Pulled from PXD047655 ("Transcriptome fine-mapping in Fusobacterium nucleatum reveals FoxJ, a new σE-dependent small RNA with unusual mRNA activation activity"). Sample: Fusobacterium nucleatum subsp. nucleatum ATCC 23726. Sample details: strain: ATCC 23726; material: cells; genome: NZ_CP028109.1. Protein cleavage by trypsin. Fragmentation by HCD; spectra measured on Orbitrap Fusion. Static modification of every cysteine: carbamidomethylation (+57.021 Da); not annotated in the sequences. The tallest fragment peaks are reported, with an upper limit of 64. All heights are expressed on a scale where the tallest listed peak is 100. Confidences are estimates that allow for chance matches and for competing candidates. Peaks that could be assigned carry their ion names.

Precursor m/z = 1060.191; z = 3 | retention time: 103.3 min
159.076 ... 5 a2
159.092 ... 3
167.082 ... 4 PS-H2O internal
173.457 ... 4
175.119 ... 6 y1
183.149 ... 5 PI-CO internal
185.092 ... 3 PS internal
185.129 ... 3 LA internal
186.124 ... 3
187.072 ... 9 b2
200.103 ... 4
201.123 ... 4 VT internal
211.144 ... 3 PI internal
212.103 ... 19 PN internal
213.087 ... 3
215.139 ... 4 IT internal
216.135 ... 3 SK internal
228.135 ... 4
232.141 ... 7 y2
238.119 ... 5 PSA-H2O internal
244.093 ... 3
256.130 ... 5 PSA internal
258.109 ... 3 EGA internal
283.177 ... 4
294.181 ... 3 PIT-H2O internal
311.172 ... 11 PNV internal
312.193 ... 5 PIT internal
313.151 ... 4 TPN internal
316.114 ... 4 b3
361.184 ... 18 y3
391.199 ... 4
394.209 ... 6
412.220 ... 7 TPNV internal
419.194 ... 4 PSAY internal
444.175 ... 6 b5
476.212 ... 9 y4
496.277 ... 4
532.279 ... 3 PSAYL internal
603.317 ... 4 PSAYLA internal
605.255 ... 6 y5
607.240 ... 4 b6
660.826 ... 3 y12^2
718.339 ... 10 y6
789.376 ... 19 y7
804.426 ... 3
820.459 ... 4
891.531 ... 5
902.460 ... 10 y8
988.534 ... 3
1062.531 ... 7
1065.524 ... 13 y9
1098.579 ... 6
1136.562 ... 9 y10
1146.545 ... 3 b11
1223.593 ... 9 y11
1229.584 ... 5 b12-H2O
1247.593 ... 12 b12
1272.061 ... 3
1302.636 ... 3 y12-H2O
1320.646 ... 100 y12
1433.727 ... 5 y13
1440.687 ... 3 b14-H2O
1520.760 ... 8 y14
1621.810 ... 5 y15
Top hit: GEEGAYNSKPITPNVTSLPSAYLALEDEGR
Confidence: 0.99
Mods: none
Molecular formula: C138H216N36O50
Calculated mass: 3177.5466 Da
Matched intensity: 84%
Bond coverage: 21 of 29
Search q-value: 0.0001
Measured neutral mass: 3177.551 Da
Stretches of unproven order: G1-E2, G4-A5, N7-I11, P13-V15